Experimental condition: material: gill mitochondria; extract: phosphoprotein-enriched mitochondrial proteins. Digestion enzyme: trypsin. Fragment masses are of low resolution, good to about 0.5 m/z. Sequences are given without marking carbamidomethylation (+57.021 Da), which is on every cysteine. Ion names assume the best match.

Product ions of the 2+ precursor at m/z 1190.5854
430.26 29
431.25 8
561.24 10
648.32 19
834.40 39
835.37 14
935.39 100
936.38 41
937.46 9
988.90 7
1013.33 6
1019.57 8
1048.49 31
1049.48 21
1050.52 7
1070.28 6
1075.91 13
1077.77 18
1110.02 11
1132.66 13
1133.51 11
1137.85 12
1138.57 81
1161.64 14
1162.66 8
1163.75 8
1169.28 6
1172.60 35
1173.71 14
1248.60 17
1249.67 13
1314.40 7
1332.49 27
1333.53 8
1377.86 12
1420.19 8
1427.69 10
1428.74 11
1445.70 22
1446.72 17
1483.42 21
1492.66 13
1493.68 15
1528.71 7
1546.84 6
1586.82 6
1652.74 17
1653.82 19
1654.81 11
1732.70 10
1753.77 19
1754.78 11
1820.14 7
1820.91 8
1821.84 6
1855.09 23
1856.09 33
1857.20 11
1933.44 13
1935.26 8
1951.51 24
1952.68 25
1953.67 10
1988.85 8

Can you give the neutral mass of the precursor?
First m/z − 1.00728, then × 2: 2379.156 Da.

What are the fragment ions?
y4+: 430.26
y5+: 561.24
y6+: 648.32
y8+: 834.40
y9+: 935.39
y10+: 1048.49
y11+: 1161.64
y12+: 1248.60
y13+: 1377.86
y14+: 1492.66
y15+: 1652.74
y16+: 1753.77
y20++: 1077.77
b10+: 1132.66
b12+: 1332.49
b13+: 1445.70
b14+: 1546.84
b16+: 1732.70
b13-H2O+: 1427.69
b14-H2O+: 1528.71
b15-NH3+: 1586.82
y4+ isotope: 431.25
y8+ isotope: 835.37
y9+ isotope: 936.38
y10+ isotope: 1049.48
b10+ isotope: 1133.51
y11+ isotope: 1162.66
y12+ isotope: 1249.67
b12+ isotope: 1333.53
b13+ isotope: 1446.72
y15+ isotope: 1653.82
y16+ isotope: 1754.78

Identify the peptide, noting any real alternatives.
{"IIEGITTCDESLITGESMPVSK": 0.99}

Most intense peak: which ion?
m/z 935.39 is due to y9+, that is, the last 9 residues (TGESMPVSK), charge 1+.

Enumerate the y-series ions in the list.
y4, y5, y6, y8, y9, y10, y11, y12, y13, y14, y15, y16 and y20.

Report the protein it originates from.
P-type Cu(+) transporter (CGI_10013657, K1PPD4), residues 914 to 935; it is shared, with other genes numbering 4.